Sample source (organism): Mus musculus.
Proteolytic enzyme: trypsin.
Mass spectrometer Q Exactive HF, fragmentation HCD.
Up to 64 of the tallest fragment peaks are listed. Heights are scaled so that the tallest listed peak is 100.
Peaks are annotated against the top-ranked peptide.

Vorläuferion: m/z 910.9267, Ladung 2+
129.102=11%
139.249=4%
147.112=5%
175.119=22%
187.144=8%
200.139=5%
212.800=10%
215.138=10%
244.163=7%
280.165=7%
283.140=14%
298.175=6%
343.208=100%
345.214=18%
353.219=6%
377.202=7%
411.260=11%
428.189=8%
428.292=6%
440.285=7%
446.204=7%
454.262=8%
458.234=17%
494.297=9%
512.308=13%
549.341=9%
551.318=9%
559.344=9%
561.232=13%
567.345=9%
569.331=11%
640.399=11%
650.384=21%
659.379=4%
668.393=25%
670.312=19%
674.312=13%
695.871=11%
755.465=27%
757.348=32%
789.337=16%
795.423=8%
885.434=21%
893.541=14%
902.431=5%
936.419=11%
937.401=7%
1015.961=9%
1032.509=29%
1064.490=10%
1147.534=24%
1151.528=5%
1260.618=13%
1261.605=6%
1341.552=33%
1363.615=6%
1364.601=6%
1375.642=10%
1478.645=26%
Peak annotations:
y1 +R 175.12
y3 +PA 343.21
y4 +D 458.23
y6 +PD 670.31
y7 +S 757.35
y8 +K 885.43
y9 +F 1032.51
y10 +D 1147.53
y11 +L 1260.62
y12 +D 1375.64
b3 +N[Ammonia-loss]GK 283.14
b4 +Y 446.20
b5 +D 561.23
b6 +L 674.31
b7 +D 789.34
b8 +F 936.42
b9 +K 1064.49
b10 +S 1151.53
b12 +PD 1363.62
b13 +D 1478.65
b4-18 428.19
Top candidate: N[Ammonia-loss]GKYDLDFKSPDDPAR, 70%
Observed mass: 1819.839 Da